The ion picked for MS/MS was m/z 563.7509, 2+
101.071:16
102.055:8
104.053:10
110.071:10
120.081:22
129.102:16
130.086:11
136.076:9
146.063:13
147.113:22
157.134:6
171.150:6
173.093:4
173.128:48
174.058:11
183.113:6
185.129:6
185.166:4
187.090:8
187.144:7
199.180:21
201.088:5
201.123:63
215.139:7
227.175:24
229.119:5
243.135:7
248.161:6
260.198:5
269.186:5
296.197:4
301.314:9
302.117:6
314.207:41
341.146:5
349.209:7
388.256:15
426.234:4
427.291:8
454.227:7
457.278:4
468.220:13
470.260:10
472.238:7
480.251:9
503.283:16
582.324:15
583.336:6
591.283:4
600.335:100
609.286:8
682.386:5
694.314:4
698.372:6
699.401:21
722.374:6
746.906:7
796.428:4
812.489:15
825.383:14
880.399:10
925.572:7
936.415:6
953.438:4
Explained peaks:
147.113: y1
248.161: y2
349.209: y3
480.251: y4
609.286: y5
722.374: y6
825.383: y7
953.438: y8
174.058: b1
302.117: b2
129.102: y1-H2O
130.086: y1-NH3
591.283: y5-H2O
936.415: y8-NH3
468.220: y8-H2O(2+)
146.063: a1
101.071: imm. Q
102.055: imm. E
104.053: imm. M
Sequence: [+42.0106]-MQCLEMTTK
Estimated confidence: 99%
Mods: acetylation on the N-terminus; Monoisotopic mass: 1125.4868 Da; Precursor error: +0.4 ppm; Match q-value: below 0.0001; Protein: Leucine-rich repeat-containing protein 7 (Lrrc7, E9Q6L9); Protein's organism: Mus musculus; Neutral mass: 1125.487 Da; Residues the ladder does not order: none

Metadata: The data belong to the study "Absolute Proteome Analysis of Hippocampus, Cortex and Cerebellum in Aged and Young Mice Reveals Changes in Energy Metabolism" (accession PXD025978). The sample material stems from Mus musculus. Experimental condition: strain: C57BL/10J; extract: SDS lysate, MED FASP LysC and trypsin digest. enzyme=trypsin. Fragmentation by HCD; spectra measured on Q Exactive HF.